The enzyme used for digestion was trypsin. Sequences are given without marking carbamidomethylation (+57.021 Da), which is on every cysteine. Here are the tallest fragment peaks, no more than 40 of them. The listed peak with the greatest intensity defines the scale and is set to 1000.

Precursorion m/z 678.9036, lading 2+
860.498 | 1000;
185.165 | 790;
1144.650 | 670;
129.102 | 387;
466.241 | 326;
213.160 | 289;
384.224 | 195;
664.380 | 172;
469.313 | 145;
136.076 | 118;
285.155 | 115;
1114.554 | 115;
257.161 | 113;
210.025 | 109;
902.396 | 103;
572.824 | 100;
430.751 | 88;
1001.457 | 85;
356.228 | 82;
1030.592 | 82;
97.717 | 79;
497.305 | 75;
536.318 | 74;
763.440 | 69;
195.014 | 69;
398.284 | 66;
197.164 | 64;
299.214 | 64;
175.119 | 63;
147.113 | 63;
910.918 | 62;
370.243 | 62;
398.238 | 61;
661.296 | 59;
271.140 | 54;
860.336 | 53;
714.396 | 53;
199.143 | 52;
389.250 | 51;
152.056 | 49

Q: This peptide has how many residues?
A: The peptide has 15 residues.

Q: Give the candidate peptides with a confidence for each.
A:
* VIGGGLPVGAFGGKK [confident]

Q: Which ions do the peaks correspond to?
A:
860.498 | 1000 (y9);
185.165 | 790 (a2);
1144.650 | 670 (y13);
129.102 | 387 (y1-H2O);
466.241 | 326 (?);
213.160 | 289 (b2);
384.224 | 195 (b5);
664.380 | 172 (y7);
469.313 | 145 (a6);
136.076 | 118 (?);
285.155 | 115 (int IGGG);
1114.554 | 115 (?);
257.161 | 113 (?);
210.025 | 109 (?);
902.396 | 103 (?);
572.824 | 100 (y13²⁺);
430.751 | 88 (y9²⁺);
1001.457 | 85 (?);
356.228 | 82 (a5);
1030.592 | 82 (y11);
97.717 | 79 (?);
497.305 | 75 (b6);
536.318 | 74 (y5);
763.440 | 69 (y8);
195.014 | 69 (?);
398.284 | 66 (?);
197.164 | 64 (?);
299.214 | 64 (?);
175.119 | 63 (?);
147.113 | 63 (y1);
910.918 | 62 (?);
370.243 | 62 (?);
398.238 | 61 (?);
661.296 | 59 (?);
271.140 | 54 (?);
860.336 | 53 (?);
714.396 | 53 (?);
199.143 | 52 (?);
389.250 | 51 (y4);
152.056 | 49 (?)